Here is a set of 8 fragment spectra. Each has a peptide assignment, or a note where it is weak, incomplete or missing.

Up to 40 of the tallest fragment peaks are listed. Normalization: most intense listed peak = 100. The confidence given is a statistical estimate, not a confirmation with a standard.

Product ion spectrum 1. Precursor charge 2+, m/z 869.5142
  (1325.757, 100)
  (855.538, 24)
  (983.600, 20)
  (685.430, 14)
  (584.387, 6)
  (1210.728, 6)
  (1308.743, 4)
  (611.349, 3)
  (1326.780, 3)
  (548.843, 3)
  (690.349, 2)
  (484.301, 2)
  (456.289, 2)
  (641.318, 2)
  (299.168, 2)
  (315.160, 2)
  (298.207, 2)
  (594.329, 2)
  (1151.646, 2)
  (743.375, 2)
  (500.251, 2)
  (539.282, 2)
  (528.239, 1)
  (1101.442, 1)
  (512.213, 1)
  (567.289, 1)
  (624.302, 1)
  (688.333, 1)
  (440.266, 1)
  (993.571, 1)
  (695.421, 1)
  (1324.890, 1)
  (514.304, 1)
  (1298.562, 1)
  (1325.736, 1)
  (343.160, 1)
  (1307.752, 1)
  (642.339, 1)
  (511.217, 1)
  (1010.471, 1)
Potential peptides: unassigned

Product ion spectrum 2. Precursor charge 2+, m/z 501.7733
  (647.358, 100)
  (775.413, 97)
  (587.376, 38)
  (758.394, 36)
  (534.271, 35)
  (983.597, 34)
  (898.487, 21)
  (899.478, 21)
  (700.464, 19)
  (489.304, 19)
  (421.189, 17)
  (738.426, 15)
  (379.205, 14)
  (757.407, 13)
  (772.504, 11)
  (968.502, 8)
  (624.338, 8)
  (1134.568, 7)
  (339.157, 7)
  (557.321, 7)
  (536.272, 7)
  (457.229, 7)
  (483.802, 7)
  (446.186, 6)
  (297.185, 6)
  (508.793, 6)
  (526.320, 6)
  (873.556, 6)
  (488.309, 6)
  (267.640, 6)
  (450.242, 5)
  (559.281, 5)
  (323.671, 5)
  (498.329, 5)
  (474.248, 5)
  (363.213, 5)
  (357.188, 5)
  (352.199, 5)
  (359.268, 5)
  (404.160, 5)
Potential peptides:
- NLQLLMDR	high, 85%
Mass error: -0.8 ppm
Assignments: y4++ 267.64, y6-H2O++ 379.21, y3-NH3+ 404.16, y3+ 421.19, y4+ 534.27, y5+ 647.36, y6-H2O+ 757.41, y6-NH3+ 758.39, y6+ 775.41

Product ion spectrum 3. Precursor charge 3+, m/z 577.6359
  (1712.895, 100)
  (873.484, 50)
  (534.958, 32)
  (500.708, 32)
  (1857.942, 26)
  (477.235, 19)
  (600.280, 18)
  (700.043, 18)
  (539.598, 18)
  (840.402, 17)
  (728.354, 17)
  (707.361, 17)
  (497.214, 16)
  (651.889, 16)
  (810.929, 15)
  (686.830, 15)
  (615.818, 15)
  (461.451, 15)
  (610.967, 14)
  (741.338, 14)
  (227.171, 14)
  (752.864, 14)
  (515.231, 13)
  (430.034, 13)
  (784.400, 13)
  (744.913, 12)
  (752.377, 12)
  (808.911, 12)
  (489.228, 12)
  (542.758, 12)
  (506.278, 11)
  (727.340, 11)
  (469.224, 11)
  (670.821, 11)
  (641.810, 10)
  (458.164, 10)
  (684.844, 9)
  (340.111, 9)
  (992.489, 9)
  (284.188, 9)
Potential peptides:
- ETFHPFVPEHHLIK	low, 60%
Assignments: b8-H2O++ 469.22, b4-H2O+ 497.21, b4+ 515.23, b9++ 542.76, b11-H2O++ 670.82, b12-H2O++ 727.34, b6-H2O+ 741.34, b7-H2O+ 840.40, y7+ 873.48

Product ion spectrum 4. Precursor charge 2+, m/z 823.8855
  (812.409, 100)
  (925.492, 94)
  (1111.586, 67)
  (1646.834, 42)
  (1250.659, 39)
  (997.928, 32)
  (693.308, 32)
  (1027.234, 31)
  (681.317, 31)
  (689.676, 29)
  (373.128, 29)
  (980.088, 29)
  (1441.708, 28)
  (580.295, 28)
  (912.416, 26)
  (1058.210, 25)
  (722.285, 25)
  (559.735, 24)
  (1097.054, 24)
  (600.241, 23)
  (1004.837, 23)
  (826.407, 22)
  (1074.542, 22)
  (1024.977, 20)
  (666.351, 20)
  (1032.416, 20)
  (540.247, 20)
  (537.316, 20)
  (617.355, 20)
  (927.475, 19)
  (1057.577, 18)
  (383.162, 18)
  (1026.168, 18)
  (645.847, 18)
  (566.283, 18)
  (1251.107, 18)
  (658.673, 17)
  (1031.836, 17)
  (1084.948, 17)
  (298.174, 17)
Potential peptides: no confident match

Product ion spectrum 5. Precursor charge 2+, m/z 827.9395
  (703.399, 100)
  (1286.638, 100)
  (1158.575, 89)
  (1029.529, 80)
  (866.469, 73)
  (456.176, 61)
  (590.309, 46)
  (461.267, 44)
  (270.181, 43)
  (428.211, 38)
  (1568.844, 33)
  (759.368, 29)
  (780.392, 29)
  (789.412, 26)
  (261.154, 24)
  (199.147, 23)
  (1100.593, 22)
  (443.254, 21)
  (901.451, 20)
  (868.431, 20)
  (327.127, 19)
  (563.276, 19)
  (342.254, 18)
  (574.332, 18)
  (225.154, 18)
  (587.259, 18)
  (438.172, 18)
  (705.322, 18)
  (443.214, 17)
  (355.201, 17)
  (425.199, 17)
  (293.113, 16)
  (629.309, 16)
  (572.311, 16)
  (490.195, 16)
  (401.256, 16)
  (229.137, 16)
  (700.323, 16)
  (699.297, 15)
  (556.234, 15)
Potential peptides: none found

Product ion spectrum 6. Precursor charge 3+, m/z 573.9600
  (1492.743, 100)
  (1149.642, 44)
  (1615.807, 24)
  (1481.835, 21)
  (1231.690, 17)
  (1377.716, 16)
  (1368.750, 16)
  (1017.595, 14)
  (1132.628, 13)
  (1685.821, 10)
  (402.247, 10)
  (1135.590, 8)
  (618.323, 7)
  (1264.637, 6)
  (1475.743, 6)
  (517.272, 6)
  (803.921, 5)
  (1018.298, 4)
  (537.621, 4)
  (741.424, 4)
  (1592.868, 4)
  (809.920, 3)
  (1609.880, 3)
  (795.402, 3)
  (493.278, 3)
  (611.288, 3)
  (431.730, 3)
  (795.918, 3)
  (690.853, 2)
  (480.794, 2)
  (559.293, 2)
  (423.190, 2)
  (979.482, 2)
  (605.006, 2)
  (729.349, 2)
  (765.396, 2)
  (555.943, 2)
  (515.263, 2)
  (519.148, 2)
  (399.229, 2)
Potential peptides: none found

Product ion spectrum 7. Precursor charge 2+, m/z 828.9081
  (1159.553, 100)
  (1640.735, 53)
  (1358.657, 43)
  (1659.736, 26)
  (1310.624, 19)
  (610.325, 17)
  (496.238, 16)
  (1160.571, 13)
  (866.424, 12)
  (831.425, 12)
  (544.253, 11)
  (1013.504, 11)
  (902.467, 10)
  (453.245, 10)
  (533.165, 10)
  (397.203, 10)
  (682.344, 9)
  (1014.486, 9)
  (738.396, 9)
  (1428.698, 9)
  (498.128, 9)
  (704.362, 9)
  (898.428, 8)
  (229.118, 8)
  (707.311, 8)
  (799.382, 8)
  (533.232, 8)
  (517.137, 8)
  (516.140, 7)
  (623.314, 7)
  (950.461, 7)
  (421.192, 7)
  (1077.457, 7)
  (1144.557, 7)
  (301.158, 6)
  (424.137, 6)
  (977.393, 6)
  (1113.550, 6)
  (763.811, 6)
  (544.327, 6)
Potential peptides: none found

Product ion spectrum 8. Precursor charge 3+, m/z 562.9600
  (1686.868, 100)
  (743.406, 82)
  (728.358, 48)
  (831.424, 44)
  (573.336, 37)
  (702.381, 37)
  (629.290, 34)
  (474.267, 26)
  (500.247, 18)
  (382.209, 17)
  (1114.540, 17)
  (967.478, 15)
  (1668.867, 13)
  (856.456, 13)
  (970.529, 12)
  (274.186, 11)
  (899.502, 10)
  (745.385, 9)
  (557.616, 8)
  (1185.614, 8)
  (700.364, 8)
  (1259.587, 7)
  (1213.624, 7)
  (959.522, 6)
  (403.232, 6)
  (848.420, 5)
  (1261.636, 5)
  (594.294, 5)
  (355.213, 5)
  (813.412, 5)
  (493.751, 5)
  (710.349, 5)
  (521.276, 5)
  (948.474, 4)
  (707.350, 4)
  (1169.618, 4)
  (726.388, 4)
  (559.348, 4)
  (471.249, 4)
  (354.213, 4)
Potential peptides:
- LVQEC[Carbamidomethyl]LLEEVAQQK	high, 90%
Mass error: -4.5 ppm
Assignments: y3+ 403.23, int. LEEV 471.25, y4+ 474.27, y5+ 573.34, y6+ 702.38, y7-H2O+ 813.41, y7+ 831.42, b7+ 856.46, b8-H2O+ 967.48, b9+ 1114.54, a10+ 1185.61, b10+ 1213.62, p+ 1686.87

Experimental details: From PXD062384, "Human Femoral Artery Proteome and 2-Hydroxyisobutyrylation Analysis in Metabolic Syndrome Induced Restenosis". The sample originates from Homo sapiens. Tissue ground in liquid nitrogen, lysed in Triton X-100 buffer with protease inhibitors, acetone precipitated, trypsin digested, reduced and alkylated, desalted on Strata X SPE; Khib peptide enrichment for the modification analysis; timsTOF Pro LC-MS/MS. The enzyme used for digestion was trypsin. Measured on timsTOF Pro. Fragment m/z values are singly charged equivalents where a charge could be assigned, and as recorded otherwise.